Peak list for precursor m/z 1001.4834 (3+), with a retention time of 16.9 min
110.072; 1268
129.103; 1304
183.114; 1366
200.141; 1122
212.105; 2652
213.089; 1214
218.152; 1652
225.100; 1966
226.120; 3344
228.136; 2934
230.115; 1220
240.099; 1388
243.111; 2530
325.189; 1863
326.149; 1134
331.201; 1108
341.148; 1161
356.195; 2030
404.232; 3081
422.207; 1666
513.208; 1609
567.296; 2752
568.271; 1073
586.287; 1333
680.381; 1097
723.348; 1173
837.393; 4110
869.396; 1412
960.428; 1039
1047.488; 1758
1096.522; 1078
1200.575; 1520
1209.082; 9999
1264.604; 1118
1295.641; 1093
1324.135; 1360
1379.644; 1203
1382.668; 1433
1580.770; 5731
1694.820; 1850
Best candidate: LNQTEPQVSSSHNPTSTEEQQLYWAK
Probability: 0.90
Runners-up: none
Elemental formula: C129H196N36O47; Calculated monoisotopic mass: 3001.4054 Da; Explained intensity: 75%; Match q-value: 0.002; Specificity: one end was not made by the enzyme; Order not fixed by the main ion series: L1-N2, T4-E5, P6-Q7, V8-H12, P14-T15, T17-Q21, A25-K26
Ion assignments: 218.152 is y2 | 404.232 is y3 | 567.296 is y4 | 680.381 is y5 | 1295.641 is y10 | 1382.668 is y11 | 1580.770 is y13 | 1694.820 is y14 | 1096.522 is y19(2+) | 1209.082 is y21(2+) | 1324.135 is y23(2+) | 228.136 is b2 | 356.195 is b3 | 586.287 is b5 | 129.103 is y1-H2O | 1200.575 is y21-NH3(2+) | 1264.604 is y22-H2O(2+) | 1379.644 is y24-NH3(2+) | 568.271 is b5-H2O | 200.141 is a2 | 212.105 is int(NP) | 225.100 is int(SH) | 226.120 is int(PQ) | 230.115 is int(QT) | 243.111 is int(NQ) | 325.189 is int(PQV) | 110.072 is imm H

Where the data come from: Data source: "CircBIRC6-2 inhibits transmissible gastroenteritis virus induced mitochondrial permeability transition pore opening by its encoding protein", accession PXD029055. organism=Sus scrofa domesticus. Recorded for this sample: strain: IPEC-J2; material: cells; genotype: overexpression of Flag-BIRC6-236aa; treatment: TGEV infection; dose: 1 MOI; time: 12 h after infection. Digestion was done with trypsin. MS/MS on Orbitrap Fusion Lumos, fragmentation by HCD.